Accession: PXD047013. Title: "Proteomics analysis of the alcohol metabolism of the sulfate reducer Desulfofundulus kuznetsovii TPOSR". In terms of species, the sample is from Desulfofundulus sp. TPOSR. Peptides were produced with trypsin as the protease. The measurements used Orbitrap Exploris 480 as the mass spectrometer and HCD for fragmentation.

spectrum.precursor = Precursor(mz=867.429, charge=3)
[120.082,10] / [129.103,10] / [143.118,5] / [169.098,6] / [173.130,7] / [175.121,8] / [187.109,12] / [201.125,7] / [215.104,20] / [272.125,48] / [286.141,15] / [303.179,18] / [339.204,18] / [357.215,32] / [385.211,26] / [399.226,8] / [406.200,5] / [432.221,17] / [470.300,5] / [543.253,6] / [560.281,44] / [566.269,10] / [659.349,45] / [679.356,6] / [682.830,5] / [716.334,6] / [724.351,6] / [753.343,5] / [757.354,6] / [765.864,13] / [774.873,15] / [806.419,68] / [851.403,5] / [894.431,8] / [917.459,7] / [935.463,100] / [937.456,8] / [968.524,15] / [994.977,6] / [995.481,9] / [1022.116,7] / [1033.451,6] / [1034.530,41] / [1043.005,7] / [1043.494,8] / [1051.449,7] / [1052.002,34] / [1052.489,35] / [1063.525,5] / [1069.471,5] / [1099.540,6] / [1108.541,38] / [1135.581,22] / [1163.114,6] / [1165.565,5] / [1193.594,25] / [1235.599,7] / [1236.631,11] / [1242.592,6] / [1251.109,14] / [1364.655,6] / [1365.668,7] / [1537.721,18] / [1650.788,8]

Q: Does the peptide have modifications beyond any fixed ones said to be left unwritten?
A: No.

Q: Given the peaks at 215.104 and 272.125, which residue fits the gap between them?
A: The gap equals 57.021 and corresponds to glycine (G), which has a residue mass of 57.021.

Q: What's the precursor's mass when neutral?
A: 2599.265 Da, i.e. (m/z − 1.00728) × 3.

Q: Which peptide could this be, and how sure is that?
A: VDGLINNSHLGDETTVEFVQEGAR (very strong)

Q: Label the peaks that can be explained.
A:
120.08 → Imm-F
173.13 → internal-TV-CO
175.12 → y1
187.11 → a2
201.13 → internal-TV
215.10 → b2
272.13 → b3
286.14 → internal-DGL
303.18 → y3
357.22 → a4
385.21 → b4
399.23 → internal-DGLI
432.22 → y4
543.25 → y5-NH3
560.28 → y5
659.35 → y6
682.83 → b13++
724.35 → b14-H2O++
774.87 → b15-H2O++
806.42 → y7
894.43 → y16++
917.46 → y8-H2O
935.46 → y8
994.98 → y18++
995.48 → y18++ isotope
1034.53 → y9
1043.01 → y19-H2O++
1043.49 → y19-NH3++
1052.00 → y19++
1099.54 → y20-H2O++
1108.54 → y20++
1135.58 → y10
1193.59 → y22++
1235.60 → b12
1236.63 → y11
1242.59 → y23-NH3++
1251.11 → y23++
1364.66 → b13
1365.67 → y12
1537.72 → y14
1650.79 → y15

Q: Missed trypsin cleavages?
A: None were missed.